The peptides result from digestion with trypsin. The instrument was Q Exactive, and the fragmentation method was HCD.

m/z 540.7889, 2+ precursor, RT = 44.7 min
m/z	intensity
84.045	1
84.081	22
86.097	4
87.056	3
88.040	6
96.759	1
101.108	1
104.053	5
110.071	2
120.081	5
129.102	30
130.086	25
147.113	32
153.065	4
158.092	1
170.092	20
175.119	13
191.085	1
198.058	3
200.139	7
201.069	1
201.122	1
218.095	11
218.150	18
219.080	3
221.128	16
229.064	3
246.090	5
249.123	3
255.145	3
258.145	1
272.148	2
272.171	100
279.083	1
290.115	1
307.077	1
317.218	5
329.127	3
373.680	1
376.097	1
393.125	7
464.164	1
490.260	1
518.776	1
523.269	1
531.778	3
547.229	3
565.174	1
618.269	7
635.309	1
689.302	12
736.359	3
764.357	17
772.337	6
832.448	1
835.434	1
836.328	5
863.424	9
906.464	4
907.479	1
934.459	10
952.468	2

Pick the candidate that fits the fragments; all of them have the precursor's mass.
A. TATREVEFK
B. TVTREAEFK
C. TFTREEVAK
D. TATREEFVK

TFTREEVAK, listed as C. Matched b and y ions by option: 3 for A, 4 for B, 10 for C and 3 for D.

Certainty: 99%
Marked peaks:
m/z 147.113: y1
m/z 218.150: y2
m/z 317.218: y3
m/z 832.448: y7
m/z 490.260: y8++
m/z 249.123: b2
m/z 635.309: b5
m/z 764.357: b6
m/z 863.424: b7
m/z 934.459: b8
m/z 129.102: y1-H2O
m/z 130.086: y1-NH3
m/z 200.139: y2-H2O
m/z 201.122: y2-NH3
m/z 373.680: b6-H2O++
m/z 221.128: a2
m/z 736.359: a6
m/z 835.434: a7
m/z 906.464: a8
m/z 531.778: prec-H2O++
m/z 84.045: imm. E-H2O
m/z 84.081: imm. K-NH3
m/z 101.108: imm. K
m/z 120.081: imm. F
Another precursor seems to contribute: NMM[+15.9949]AAC[+57.0215]DPR/2 at m/z 541.22, with y1 175.119, b2 246.090, y2 272.171, b3 393.125, b4 464.164, y4 547.229, y5 618.269, y6 689.302